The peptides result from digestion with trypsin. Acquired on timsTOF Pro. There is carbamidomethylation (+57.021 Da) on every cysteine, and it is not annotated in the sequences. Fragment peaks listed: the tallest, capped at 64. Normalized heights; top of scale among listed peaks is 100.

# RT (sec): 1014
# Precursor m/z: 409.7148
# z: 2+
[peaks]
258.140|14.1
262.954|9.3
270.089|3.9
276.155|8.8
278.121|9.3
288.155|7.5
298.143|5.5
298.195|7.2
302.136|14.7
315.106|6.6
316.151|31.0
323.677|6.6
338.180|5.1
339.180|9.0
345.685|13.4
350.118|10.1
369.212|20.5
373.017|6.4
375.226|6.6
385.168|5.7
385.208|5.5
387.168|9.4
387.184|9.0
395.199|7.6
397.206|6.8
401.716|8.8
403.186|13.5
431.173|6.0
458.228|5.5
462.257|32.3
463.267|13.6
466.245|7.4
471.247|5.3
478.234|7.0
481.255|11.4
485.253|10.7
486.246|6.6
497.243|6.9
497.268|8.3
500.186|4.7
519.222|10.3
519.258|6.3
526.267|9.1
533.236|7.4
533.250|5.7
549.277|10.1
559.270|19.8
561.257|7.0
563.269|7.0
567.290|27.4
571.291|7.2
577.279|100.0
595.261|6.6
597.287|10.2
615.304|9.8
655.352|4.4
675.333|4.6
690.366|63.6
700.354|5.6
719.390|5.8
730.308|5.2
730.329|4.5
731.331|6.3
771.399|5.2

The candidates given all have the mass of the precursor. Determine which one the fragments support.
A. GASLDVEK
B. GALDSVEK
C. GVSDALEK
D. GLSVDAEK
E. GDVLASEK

(B)
Number of matched b and y ions: 4 for A, 6 for B, 2 for C, 2 for D and 2 for E.

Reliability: almost certain
Fragment ions: [(577.279, "y5"), (690.366, "y6"), (462.257, "y4"), (316.151, "internal LDS"), (559.270, "y5-18"), (302.136, "internal DSV"), (258.140, "y2-18"), (345.685, "y6^2"), (387.184, "internal ALDS"), (276.155, "y2"), (375.226, "y3")]